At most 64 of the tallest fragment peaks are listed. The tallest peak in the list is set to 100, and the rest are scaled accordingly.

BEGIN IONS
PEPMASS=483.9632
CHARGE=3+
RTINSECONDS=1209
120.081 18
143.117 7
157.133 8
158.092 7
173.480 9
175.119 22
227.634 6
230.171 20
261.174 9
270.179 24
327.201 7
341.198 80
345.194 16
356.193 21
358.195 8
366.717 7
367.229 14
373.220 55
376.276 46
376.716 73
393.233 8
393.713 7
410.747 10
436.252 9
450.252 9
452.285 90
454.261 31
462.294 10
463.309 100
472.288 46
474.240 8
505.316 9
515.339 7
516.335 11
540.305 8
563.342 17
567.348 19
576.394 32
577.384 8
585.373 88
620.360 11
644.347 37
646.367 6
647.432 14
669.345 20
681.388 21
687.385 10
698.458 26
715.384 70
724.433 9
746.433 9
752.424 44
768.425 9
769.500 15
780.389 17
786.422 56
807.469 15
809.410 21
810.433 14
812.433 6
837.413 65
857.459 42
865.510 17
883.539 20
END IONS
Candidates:
1. [+229.1629]-HSINALLVPTR (prob. 99%)
Modified residues: a TMT 6/10/11-plex tag on the N-terminus; Formula: C62[13C]4H113N18[15N]O17; Theoretical neutral mass: 1448.8666 Da; Error: +0.8 ppm; Share of listed intensity explained: 41%; Protein's organism: Chlamydomonas reinhardtii; Stretches of unproven order: P9-T10
Assignments: 158.092 -> y1-NH3; 175.119 -> y1; 227.634 -> b2++; 230.171 -> cleaved tag; 341.198 -> b4++; 356.193 -> y3-NH3; 367.229 -> b1; 373.220 -> y3; 376.716 -> b5++; 436.252 -> b2-H2O; 454.261 -> b2; 472.288 -> y4; 567.348 -> b3; 585.373 -> y5; 681.388 -> b4; 698.458 -> y6; 724.433 -> a5; 752.424 -> b5; 769.500 -> y7; 865.510 -> b6; 883.539 -> y8

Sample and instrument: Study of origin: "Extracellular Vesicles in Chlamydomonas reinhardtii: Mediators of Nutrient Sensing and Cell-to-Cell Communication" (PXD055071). The analysed material came from Chlamydomonas reinhardtii. Experimental condition: material: extracellular vesicles from culture medium. The proteins had been digested by trypsin. Spectra were recorded on Orbitrap Fusion using HCD fragmentation.